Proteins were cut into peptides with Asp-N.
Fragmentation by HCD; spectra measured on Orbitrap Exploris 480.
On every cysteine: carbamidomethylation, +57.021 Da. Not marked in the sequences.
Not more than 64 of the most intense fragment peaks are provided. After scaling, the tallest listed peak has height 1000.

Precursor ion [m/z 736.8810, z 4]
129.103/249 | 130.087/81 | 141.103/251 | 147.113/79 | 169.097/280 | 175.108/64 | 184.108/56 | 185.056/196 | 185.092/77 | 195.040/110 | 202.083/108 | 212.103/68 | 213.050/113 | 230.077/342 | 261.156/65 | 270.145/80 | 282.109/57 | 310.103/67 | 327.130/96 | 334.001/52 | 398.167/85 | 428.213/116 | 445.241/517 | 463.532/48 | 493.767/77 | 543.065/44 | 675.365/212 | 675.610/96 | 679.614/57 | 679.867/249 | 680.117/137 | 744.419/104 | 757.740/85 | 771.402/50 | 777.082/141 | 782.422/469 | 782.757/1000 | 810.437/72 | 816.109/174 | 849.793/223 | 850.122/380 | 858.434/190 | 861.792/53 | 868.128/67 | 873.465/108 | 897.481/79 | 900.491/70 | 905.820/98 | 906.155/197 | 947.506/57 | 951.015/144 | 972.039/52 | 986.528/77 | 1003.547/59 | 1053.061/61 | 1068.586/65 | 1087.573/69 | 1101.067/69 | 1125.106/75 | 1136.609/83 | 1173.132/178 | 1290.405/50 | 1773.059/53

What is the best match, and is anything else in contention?
DNPATTPNQLVLRHCIQKGGAEVPSNK (0.99)

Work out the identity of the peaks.
129.103 is y1-H2O, 130.087 is y1-NH3, 147.113 is y1, 202.083 is a2, 213.050 is b2-NH3, 230.077 is b2, 261.156 is y2, 270.145 is internal PAT, 310.103 is b3-NH3, 327.130 is b3, 398.167 is b4, 428.213 is y4-NH3, 445.241 is y4, 493.767 is y10^2, 679.614 is y25^4, 782.422 is y21^3, 782.757 is y21^3 iso1, 816.109 is y22^3, 849.793 is y23^3, 850.122 is y23^3 iso1, 858.434 is y9, 873.465 is y24^3, 897.481 is y16^2, 905.820 is y25^3, 906.155 is y25^3 iso1, 986.528 is y10, 1003.547 is y18^2, 1101.067 is b20^2, 1173.132 is y21^2